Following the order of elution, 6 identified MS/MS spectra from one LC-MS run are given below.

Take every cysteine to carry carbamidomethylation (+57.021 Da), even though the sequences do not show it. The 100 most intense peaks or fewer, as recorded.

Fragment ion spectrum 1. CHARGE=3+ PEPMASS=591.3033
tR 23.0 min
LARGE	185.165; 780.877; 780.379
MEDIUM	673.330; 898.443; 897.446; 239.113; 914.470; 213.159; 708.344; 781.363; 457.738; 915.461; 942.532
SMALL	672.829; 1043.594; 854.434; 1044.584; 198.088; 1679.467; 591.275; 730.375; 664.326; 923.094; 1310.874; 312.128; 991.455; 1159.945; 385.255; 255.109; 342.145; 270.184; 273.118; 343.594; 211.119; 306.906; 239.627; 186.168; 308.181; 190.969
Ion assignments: 914.470 -> y7; 457.738 -> y7 2+; 672.829 -> y13 2+; 708.344 -> y14 2+ +A; 780.379 -> y16 2+ +GS; 213.159 -> b2 +LV; 270.184 -> b3 +G; 897.446 -> y7-NH3; 664.326 -> y13-NH3 2+; 185.165 -> a2; 273.118 -> int GSAG; 186.168 -> a2 isotope; 780.877 -> y16 2+ isotope; 898.443 -> y7-NH3 isotope
ID: LVGSAGGSGATPEEEVRR
Est. probability: 90%
Chemical formula: C72H122N24O28; Mass error: +1.1 ppm; Backbone bonds with an ion: 5 of 17

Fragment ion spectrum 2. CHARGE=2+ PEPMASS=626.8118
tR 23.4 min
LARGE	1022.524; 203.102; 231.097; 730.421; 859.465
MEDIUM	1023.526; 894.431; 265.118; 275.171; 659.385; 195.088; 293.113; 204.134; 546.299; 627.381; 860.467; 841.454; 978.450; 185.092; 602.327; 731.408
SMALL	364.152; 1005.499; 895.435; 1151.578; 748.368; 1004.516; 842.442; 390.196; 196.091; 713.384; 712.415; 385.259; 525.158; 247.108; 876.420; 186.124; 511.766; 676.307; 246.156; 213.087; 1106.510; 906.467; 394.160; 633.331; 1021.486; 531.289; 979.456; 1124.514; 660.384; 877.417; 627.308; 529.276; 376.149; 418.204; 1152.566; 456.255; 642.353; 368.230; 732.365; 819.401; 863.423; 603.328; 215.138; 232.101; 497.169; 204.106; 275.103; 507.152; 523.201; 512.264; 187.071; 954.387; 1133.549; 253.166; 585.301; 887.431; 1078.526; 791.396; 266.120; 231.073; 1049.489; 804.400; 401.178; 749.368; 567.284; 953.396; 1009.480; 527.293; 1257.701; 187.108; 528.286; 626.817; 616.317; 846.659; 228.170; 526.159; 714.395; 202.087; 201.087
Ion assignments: 204.134 -> y2 +GK; 275.171 -> y3 +A; 390.196 -> y4 +D; 546.299 -> y5 +R; 659.385 -> y6 +L; 730.421 -> y7 +A; 859.465 -> y8 +E; 1022.524 -> y9 +Y; 511.766 -> y9 2+; 1151.578 -> y10 +E; 231.097 -> b2 +TE; 394.160 -> b3 +Y; 523.201 -> b4 +E; 863.423 -> b7 +ALR; 978.450 -> b8 +D; 1049.489 -> b9 +A; 1106.510 -> b10 +G; 186.124 -> y2-H2O; 187.108 -> y2-NH3; 528.286 -> y5-H2O; 529.276 -> y5-NH3; 642.353 -> y6-NH3; 712.415 -> y7-H2O; 841.454 -> y8-H2O; 842.442 -> y8-NH3; 1004.516 -> y9-H2O; 1005.499 -> y9-NH3; 1133.549 -> y10-H2O; 567.284 -> y10-H2O 2+; 213.087 -> b2-H2O; 376.149 -> b3-H2O; 203.102 -> a2; 187.071 -> int DA; 201.087 -> int EA; 265.118 -> int EY-CO; 275.103 -> int EY-H2O; 293.113 -> int EY; 364.152 -> int YEA; 456.255 -> int ALRD; 204.106 -> a2 isotope; 232.101 -> b2 isotope; 266.120 -> int EY-CO isotope; 512.264 -> y9 2+ isotope; 660.384 -> y6 isotope; 860.467 -> y8 isotope; 979.456 -> b8 isotope; 1023.526 -> y9 isotope
ID: TEYEALRDAGK
Est. probability: 99%
Chemical formula: C53H85N15O20; Mass error: -0.4 ppm; Backbone bonds with an ion: 10 of 10

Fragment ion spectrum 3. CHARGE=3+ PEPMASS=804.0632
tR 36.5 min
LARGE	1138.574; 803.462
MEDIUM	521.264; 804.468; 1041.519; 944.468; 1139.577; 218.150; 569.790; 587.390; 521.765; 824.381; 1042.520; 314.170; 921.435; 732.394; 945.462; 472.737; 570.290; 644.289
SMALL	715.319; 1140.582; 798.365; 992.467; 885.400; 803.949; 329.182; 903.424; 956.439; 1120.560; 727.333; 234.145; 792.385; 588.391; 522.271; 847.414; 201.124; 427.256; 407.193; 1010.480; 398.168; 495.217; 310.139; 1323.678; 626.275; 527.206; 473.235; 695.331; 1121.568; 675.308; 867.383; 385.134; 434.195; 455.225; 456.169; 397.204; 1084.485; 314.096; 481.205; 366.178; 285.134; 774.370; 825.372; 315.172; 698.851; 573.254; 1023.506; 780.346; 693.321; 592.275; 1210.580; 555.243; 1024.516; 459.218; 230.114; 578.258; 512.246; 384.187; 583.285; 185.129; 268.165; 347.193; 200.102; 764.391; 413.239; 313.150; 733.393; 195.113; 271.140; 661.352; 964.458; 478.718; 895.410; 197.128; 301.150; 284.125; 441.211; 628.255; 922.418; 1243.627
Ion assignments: 218.150 -> y2 +AK; 347.193 -> y3 +E; 661.352 -> y6 +NTV; 732.394 -> y7 +A; 847.414 -> y8 +D; 944.468 -> y9 +P; 472.737 -> y9 2+; 1041.519 -> y10 +P; 521.264 -> y10 2+; 1138.574 -> y11 +P; 569.790 -> y11 2+; 573.254 -> b6; 644.289 -> b7 +A; 715.319 -> b8 +A; 201.124 -> y2-NH3; 329.182 -> y3-H2O; 1023.506 -> y10-H2O; 1120.560 -> y11-H2O; 555.243 -> b6-H2O; 626.275 -> b7-H2O; 798.365 -> b9-H2O; 885.400 -> b10-H2O; 956.439 -> b11-H2O; 1084.485 -> b13-H2O; 195.113 -> int PP; 197.128 -> int VP; 200.102 -> int AAG; 230.114 -> int SAA; 268.165 -> int AVP; 271.140 -> int AAGA; 284.125 -> int PDA; 301.150 -> int SAAA; 310.139 -> int PPD; 398.168 -> int PDAN; 407.193 -> int PPPD; 495.217 -> int PPDAN; 592.275 -> int PPPDAN; 473.235 -> y9 2+ isotope; 521.765 -> y10 2+ isotope; 522.271 -> y10 2+ 2nd isotope; 570.290 -> y11 2+ isotope; 733.393 -> y7 isotope; 1024.516 -> y10-H2O isotope; 1042.520 -> y10 isotope; 1121.568 -> y11-H2O isotope; 1139.577 -> y11 isotope; 1140.582 -> y11 2nd isotope
ID: AVEDSAAATSAAGAVPPPDANTVEAK
Est. probability: 99%
Chemical formula: C101H164N28O40; Mass error: +0.7 ppm; Backbone bonds with an ion: 11 of 25

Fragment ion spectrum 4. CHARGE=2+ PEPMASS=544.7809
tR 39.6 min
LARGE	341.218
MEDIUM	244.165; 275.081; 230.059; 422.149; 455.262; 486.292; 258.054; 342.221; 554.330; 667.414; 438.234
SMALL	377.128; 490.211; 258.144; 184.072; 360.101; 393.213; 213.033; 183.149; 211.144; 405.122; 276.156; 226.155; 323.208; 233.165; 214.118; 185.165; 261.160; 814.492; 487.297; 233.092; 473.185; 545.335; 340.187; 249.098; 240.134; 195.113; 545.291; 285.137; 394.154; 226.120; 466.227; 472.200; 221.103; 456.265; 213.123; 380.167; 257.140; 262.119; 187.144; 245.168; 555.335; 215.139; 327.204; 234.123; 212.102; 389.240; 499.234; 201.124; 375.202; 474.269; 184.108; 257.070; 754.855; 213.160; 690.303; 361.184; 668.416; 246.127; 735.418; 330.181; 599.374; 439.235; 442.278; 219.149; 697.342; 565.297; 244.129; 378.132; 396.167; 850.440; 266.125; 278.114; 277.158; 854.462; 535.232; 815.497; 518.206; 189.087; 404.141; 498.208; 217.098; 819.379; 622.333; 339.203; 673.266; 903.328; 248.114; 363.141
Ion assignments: 244.165 -> y2 +PK; 341.218 -> y3 +P; 455.262 -> y4 +N; 554.330 -> y5 +V; 667.414 -> y6 +I; 275.081 -> b2 +CN; 422.149 -> b3 +F; 535.232 -> b4 +I; 226.155 -> y2-H2O; 323.208 -> y3-H2O; 438.234 -> y4-NH3; 257.070 -> b2-H2O; 258.054 -> b2-NH3; 404.141 -> b3-H2O; 405.122 -> b3-NH3; 518.206 -> b4-NH3; 394.154 -> a3; 184.108 -> int NP-CO; 185.165 -> int IV-CO; 195.113 -> int PP; 212.102 -> int NP; 213.160 -> int IV; 214.118 -> int VN; 233.165 -> int FI-CO; 234.123 -> int NF-CO; 261.160 -> int FI; 262.119 -> int NF; 327.204 -> int IVN; 375.202 -> int NFI; 474.269 -> int NFIV; 245.168 -> y2 isotope; 342.221 -> y3 isotope; 439.235 -> y4-NH3 isotope; 456.265 -> y4 isotope; 555.335 -> y5 isotope; 668.416 -> y6 isotope
ID: CNFIVNPPK
Est. probability: 99%
Chemical formula: C49H77N13O13S; Mass error: -1.1 ppm; Backbone bonds with an ion: 6 of 8

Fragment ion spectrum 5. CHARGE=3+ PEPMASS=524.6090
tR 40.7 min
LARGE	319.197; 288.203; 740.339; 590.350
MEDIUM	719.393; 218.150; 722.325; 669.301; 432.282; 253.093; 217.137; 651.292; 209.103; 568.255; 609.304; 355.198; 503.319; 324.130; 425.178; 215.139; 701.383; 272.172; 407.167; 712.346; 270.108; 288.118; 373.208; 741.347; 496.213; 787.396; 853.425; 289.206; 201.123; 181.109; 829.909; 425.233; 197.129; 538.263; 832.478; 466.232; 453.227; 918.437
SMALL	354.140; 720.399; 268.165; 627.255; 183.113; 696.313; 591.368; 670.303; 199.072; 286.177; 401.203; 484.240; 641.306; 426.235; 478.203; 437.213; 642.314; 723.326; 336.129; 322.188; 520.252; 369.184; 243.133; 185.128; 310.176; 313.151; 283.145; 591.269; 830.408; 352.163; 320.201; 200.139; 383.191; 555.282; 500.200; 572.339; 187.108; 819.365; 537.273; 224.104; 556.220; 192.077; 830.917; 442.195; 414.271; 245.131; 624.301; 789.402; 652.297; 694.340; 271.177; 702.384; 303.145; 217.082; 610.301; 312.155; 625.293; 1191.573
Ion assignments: 218.150 -> y2 +AK; 319.197 -> y3 +T; 432.282 -> y4 +I; 503.319 -> y5 +A; 590.350 -> y6 +S; 719.393 -> y7 +E; 832.478 -> y8 +L; 245.131 -> b2 +ML; 453.227 -> b4 +AH; 568.255 -> b5 +D; 669.301 -> b6 +T; 740.339 -> b7 +A; 853.425 -> b8 +L; 200.139 -> y2-H2O; 201.123 -> y2-NH3; 414.271 -> y4-H2O; 572.339 -> y6-H2O; 701.383 -> y7-H2O; 651.292 -> b6-H2O; 722.325 -> b7-H2O; 217.137 -> a2; 425.233 -> a4; 641.306 -> a6; 712.346 -> a7; 181.109 -> int AH-CO; 185.128 -> int LA; 197.129 -> int IT-H2O; 199.072 -> int DT-H2O; 209.103 -> int AH; 215.139 -> int IT; 217.082 -> int DT; 243.133 -> int LE; 253.093 -> int HD; 268.165 -> int TAL-H2O; 270.108 -> int DTA-H2O; 286.177 -> int TAL; 288.118 -> int DTA; 322.188 -> int LAH; 324.130 -> int AHD; 336.129 -> int HDT-H2O; 354.140 -> int HDT; 373.208 -> int SAIT; 401.203 -> int DTAL; 425.178 -> int AHDT; 437.213 -> int LAHD; 320.201 -> y3 isotope; 652.297 -> b6-H2O isotope; 670.303 -> b6 isotope; 702.384 -> y7-H2O isotope; 720.399 -> y7 isotope; 723.326 -> b7-H2O isotope; 741.347 -> b7 isotope
ID: MLAHDTALESAITAK
Est. probability: 99%
Chemical formula: C67H114N18O23S; Mass error: +1.7 ppm; Backbone bonds with an ion: 11 of 14

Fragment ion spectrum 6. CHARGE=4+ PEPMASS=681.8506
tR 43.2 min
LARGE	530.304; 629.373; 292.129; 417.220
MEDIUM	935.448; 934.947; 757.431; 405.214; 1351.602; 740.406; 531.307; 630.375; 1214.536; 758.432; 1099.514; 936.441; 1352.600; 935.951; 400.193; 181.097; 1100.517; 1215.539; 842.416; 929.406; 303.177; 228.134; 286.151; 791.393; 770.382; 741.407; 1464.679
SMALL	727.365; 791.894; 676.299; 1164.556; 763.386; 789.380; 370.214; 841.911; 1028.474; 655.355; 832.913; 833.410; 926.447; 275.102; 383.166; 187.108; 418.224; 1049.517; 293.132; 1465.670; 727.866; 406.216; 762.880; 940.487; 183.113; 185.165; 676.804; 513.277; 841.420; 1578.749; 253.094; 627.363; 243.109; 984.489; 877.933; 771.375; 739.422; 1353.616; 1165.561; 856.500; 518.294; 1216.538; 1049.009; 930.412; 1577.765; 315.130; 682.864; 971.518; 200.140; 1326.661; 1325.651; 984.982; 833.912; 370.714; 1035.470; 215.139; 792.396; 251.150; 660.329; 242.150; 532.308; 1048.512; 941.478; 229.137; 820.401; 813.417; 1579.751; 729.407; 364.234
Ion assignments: 303.177 -> y2 +QR; 417.220 -> y3 +N; 530.304 -> y4 +L; 629.373 -> y5 +V; 757.431 -> y6 +Q; 856.500 -> y7 +V; 971.518 -> y8 +D; 292.129 -> b2 +YQ; 405.214 -> b3 +L; 518.294 -> b4 +L; 655.355 -> b5 +H; 770.382 -> b6 +D; 841.420 -> b7 +A; 940.487 -> b8 +V; 1325.651 -> b11 +NRD; 727.365 -> b12 2+ +Q; 762.880 -> b13 2+ +A; 791.393 -> b14 2+ +G; 841.911 -> b15 2+ +T; 934.947 -> b17 2+ +AD; 984.489 -> b18 2+ +V; 1048.512 -> b19 2+ +Q; 286.151 -> y2-NH3; 400.193 -> y3-NH3; 513.277 -> y4-NH3; 740.406 -> y6-NH3; 275.102 -> b2-NH3; 832.913 -> b15-H2O 2+; 627.363 -> a5; 200.140 -> int VQ-CO; 228.134 -> int VQ; 242.150 -> int QL; 243.109 -> int NQ; 251.150 -> int LH; 253.094 -> int HD; 364.234 -> int LLH; 229.137 -> int VQ isotope; 293.132 -> b2 isotope; 406.216 -> b3 isotope; 418.224 -> y3 isotope; 531.307 -> y4 isotope; 532.308 -> y4 2nd isotope; 630.375 -> y5 isotope; 727.866 -> b12 2+ isotope; 741.407 -> y6-NH3 isotope; 758.432 -> y6 isotope; 763.386 -> b13 2+ isotope; 791.894 -> b14 2+ isotope; 792.396 -> b14 2+ 2nd isotope; 833.410 -> b15-H2O 2+ isotope; 833.912 -> b15-H2O 2+ 2nd isotope; 842.416 -> b15 2+ isotope; 935.448 -> b17 2+ isotope; 935.951 -> b17 2+ 2nd isotope; 984.982 -> b18 2+ isotope; 1049.009 -> b19 2+ isotope; 1049.517 -> b19 2+ 2nd isotope; 1326.661 -> b11 isotope
ID: YQLLHDAVNRDQAGTADVQVLNQR
Est. probability: 99%
Chemical formula: C115H186N38O39; Mass error: -0.2 ppm; Backbone bonds with an ion: 19 of 23
Looks chimeric with: AQDLFEQEVER (2+, m/z 682.33): 315.130 -> b3; 660.329 -> y5; 936.441 -> y7; 1164.556 -> y9

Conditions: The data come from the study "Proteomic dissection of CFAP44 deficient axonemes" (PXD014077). Source organism: Leishmania mexicana MHOM/GT/2001/U1103. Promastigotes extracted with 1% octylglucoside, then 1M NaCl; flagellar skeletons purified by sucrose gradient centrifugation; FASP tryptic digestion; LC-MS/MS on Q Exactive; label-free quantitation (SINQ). The sample: strain: MHOM/GT/2001/U1103 Cas9 T7; material: flagellar skeletons (axonemes) of promastigotes; genotype: parental (Cas9 T7); extract: detergent- and salt-insoluble flagellar skeleton fraction. For digestion, trypsin was used. Instrument: Q Exactive, HCD.